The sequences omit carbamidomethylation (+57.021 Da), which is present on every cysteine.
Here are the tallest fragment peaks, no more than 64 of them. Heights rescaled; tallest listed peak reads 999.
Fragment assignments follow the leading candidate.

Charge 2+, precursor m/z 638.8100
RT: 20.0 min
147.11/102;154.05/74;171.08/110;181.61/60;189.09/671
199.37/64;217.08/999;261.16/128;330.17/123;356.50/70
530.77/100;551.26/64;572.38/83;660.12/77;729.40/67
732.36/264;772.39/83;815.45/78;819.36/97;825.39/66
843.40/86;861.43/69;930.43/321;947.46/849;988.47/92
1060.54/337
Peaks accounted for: 147.11: y1 +K | 261.16: y2 +N | 732.36: y6 | 947.46: y8 +SQ | 1060.54: y9 +L | 530.77: y9++ | 217.08: b2 +SE | 330.17: b3 +L | 772.39: b7 | 843.40: y7-NH3 | 930.43: y8-NH3 | 189.09: a2
Rank 1: SELSQARDENK (99%)
Mods: none; Chemical formula: C50H85N17O22; Theoretical neutral mass: 1275.6055 Da; Matched intensity: 79%; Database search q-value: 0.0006; Protein's organism: Equus caballus; Measured neutral mass: 1275.605 Da; Specificity: one end was not made by the enzyme; Stretches of unproven order: S1-E2, S4-Q5, A6-R7, D8-E9

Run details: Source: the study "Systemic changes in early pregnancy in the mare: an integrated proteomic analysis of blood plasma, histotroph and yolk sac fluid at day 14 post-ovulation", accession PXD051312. This sample is of Equus caballus origin. For digestion, trypsin was used. For these spectra the fragmentation method was HCD.